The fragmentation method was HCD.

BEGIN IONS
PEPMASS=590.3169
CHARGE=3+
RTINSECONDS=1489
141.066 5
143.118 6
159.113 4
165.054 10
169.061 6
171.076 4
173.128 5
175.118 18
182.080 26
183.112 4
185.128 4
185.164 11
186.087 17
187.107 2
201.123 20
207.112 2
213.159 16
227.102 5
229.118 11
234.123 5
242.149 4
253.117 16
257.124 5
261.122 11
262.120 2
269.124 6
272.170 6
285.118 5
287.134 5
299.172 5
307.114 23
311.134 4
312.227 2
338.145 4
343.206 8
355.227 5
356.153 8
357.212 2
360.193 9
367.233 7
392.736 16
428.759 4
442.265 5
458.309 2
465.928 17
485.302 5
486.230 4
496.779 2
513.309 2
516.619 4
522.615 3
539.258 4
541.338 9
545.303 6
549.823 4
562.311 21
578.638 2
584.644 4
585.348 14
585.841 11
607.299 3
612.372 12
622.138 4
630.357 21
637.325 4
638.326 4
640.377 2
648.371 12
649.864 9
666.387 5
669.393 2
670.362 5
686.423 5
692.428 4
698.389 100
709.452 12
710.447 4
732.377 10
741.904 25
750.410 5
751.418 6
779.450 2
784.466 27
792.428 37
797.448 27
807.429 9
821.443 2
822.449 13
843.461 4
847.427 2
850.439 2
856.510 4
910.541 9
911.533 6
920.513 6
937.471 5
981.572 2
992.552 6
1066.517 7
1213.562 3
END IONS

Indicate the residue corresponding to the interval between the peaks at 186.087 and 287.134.
With a residue mass of 101.048, threonine (T) matches the gap of 101.047.

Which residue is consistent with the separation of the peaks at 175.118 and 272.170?
Between the peaks lies a gap of 97.052, matching proline (P), for which the residue mass is 97.053.

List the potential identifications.
1) ANTSPEAELFPALRPR - 99%

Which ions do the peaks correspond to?
175.118 y1 | 272.170 y2 | 355.227 y6(2+) | 856.510 y7 | 428.759 y7(2+) | 485.302 y8(2+) | 549.823 y9(2+) | 585.348 y10(2+) | 649.864 y11(2+) | 698.389 y12(2+) | 741.904 y13(2+) | 792.428 y14(2+) | 186.087 b2 | 287.134 b3 | 169.061 b2-NH3 | 269.124 b3-H2O | 356.153 b4-H2O | 584.644 precursor-NH3(3+)